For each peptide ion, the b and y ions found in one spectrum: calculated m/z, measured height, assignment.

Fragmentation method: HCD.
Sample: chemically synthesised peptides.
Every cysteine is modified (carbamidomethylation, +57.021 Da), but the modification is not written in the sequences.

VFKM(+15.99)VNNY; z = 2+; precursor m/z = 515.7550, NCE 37
182.081 (100) (y1)
247.144 (30) (b2)
296.124 (23) (y2)
368.197 (3) (b6^2)
375.239 (16) (b3)
410.167 (6) (y3)
522.274 (47) (b4)
621.343 (23) (b5)
735.386 (11) (b6)
784.366 (20) (y6)
849.429 (5) (b7)
931.434 (8) (y7)

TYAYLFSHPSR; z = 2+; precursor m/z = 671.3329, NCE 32
175.119 (7) (y1)
262.151 (2) (y2)
265.118 (76) (b2)
292.151 (2) (y5^2)
336.155 (64) (b3)
359.204 (41) (y3)
365.685 (7) (y6^2)
422.227 (10) (y7^2)
496.263 (21) (y4)
499.219 (9) (b4)
503.759 (12) (y8^2)
539.277 (18) (y9^2)
583.295 (47) (y5)
612.303 (3) (b5)
620.809 (5) (y10^2)
730.363 (100) (y6)
843.447 (74) (y7)
1006.510 (55) (y8)
1077.548 (76) (y9)
1240.611 (2) (y10)

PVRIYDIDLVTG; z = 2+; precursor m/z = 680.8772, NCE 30
177.087 (59) (y2)
276.155 (6) (y3)
353.230 (3) (b3)
372.706 (7) (b6^2)
429.248 (4) (b7^2)
466.314 (2) (b4)
486.761 (100) (b8^2)
543.303 (22) (b9^2)
592.837 (2) (b10^2)
629.377 (3) (b5)
643.361 (9) (b11^2)
744.404 (13) (b6)
857.488 (6) (b7)
972.515 (75) (b8)
1085.599 (59) (b9)
1184.667 (25) (b10)

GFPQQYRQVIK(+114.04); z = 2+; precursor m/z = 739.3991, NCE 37
205.097 (6) (b2)
261.156 (100) (y1)
374.240 (42) (y2)
637.354 (6) (y9^2)
757.468 (24) (y5)
877.432 (7) (b7)
920.531 (47) (y6)
1005.490 (8) (b8)
1048.590 (69) (y7)
1104.558 (8) (b9)
1176.648 (39) (y8)
1217.643 (9) (b10)
1273.701 (42) (y9)

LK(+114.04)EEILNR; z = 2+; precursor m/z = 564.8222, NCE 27
175.119 (4) (y1)
289.162 (9) (y2)
356.229 (16) (b2)
402.246 (16) (y3)
485.272 (9) (b3)
508.280 (37) (y7^2)
515.330 (11) (y4)
614.314 (4) (b4)
644.373 (21) (y5)
727.398 (6) (b5)
773.415 (100) (y6)
840.483 (3) (b6)
1015.553 (7) (y7)

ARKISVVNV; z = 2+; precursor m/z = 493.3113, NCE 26
118.086 (5) (y1)
228.146 (2) (b2)
232.129 (57) (y2)
328.216 (4) (b6^2)
331.198 (9) (y3)
356.240 (2) (b3)
377.750 (22) (b7^2)
434.772 (36) (b8^2)
469.325 (8) (b4)
517.298 (1) (y5)
556.357 (4) (b5)
655.425 (32) (b6)
754.493 (100) (b7)
758.477 (1) (y7)
868.536 (10) (b8)

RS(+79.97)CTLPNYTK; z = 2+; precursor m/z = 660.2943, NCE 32
147.113 (58) (y1)
248.160 (93) (y2)
324.107 (19) (b2)
349.638 (3) (b5^2)
398.165 (3) (b6^2)
411.224 (40) (y3)
455.186 (4) (b7^2)
484.137 (2) (b3)
525.267 (12) (y4)
536.718 (10) (b8^2)
585.185 (11) (b4)
622.320 (100) (y5)
698.269 (62) (b5)
735.404 (10) (y6)
795.322 (3) (b6)
836.451 (4) (y7)
909.365 (81) (b7)
996.482 (11) (y8)
1072.428 (20) (b8)
1173.476 (7) (b9)

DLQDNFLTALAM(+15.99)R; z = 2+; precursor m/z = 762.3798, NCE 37
175.119 (45) (y1)
229.118 (55) (b2)
322.154 (22) (y2)
357.177 (25) (b3)
393.191 (53) (y3)
472.204 (16) (b4)
506.276 (37) (y4)
577.313 (51) (y5)
586.247 (4) (b5)
678.360 (100) (y6)
733.315 (18) (b6)
791.444 (71) (y7)
938.513 (24) (y8)
1052.556 (20) (y9)
1167.583 (22) (y10)
1295.641 (4) (y11)

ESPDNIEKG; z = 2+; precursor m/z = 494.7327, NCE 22
204.134 (16) (y2)
217.082 (12) (b2)
333.177 (19) (y3)
386.695 (100) (y7^2)
430.211 (3) (y8^2)
446.261 (12) (y4)
560.304 (5) (y5)
675.331 (9) (y6)
772.384 (24) (y7)
785.331 (2) (b7)